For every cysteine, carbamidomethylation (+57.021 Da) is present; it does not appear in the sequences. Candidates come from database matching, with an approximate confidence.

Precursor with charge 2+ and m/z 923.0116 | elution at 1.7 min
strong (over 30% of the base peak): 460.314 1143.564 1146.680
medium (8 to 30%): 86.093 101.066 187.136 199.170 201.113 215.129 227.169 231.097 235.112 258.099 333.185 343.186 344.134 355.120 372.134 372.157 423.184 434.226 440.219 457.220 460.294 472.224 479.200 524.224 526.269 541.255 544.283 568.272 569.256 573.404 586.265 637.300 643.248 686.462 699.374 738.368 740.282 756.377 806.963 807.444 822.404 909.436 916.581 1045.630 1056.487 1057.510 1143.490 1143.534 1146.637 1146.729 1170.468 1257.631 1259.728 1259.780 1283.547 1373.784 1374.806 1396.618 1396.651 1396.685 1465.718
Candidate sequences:
- TLQENITETELLSLIK (confidence 0.90)
Modifications: none
Explained intensity: 28%
Cleavages seen: 7 of 15
Precursor neutral mass: 1844.009 Da
Residues whose order the peaks leave open: T1-E4, T9-L11, S13-K16
Assignments: 460.314 y4+; 573.404 y5+ +L; 916.581 y8+ +TEL; 1045.630 y9+ +E; 1146.680 y10+ +T; 1259.728 y11+ +I; 1373.784 y12+ +N; 699.374 b6+; 806.963 y14-H2O++; 807.444 y14-NH3++; 568.272 b5-H2O+; 569.256 b5-NH3+; 372.157 int. QEN

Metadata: The sample: organism: Helicobacter pylori. Protease used: trypsin.